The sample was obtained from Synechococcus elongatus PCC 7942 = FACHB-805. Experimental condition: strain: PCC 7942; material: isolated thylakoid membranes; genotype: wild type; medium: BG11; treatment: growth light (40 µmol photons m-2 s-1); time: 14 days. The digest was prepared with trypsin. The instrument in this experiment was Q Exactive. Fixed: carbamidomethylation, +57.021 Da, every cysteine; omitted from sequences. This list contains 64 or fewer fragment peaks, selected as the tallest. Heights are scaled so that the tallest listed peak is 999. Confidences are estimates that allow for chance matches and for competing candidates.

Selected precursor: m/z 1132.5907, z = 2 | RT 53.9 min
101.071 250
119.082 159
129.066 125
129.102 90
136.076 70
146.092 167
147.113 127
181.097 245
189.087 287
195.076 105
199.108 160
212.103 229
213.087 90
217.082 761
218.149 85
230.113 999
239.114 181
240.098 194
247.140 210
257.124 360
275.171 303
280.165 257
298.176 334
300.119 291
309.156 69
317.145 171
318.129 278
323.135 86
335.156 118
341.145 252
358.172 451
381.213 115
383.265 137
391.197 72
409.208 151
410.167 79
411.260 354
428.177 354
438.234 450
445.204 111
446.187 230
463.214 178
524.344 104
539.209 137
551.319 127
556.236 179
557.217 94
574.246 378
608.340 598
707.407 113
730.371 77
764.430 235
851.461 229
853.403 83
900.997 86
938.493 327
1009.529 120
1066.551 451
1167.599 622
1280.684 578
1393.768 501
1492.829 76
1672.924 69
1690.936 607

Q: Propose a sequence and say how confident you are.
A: SETQQPTVIITGASSGVGLYGAK 99%

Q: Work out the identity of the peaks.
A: 101.071 is immonium Q | 129.066 is internal GA | 129.102 is y1-H2O | 136.076 is immonium Y | 147.113 is y1 | 181.097 is internal PT-H2O | 189.087 is a2 | 199.108 is internal PT | 212.103 is internal TQ-H2O | 217.082 is b2 | 218.149 is y2 | 230.113 is internal TQ | 257.124 is internal QQ | 275.171 is y3 | 280.165 is internal PTV-H2O | 298.176 is internal PTV | 300.119 is b3-H2O | 317.145 is internal TGAS | 318.129 is b3 | 358.172 is internal TQQ | 391.197 is internal GLYG | 411.260 is internal PTVI | 428.177 is b4-H2O | 438.234 is y4 | 446.187 is b4 | 524.344 is internal PTVII | 551.319 is y5 | 556.236 is b5-H2O | 557.217 is b5-NH3 | 574.246 is b5 | 608.340 is y6 | 707.407 is y7 | 764.430 is y8 | 851.461 is y9 | 853.403 is b8-H2O | 900.997 is y19-H2O++ | 938.493 is y10 | 1009.529 is y11 | 1066.551 is y12 | 1167.599 is y13 | 1280.684 is y14 | 1393.768 is y15 | 1492.829 is y16 | 1672.924 is y18-H2O | 1690.936 is y18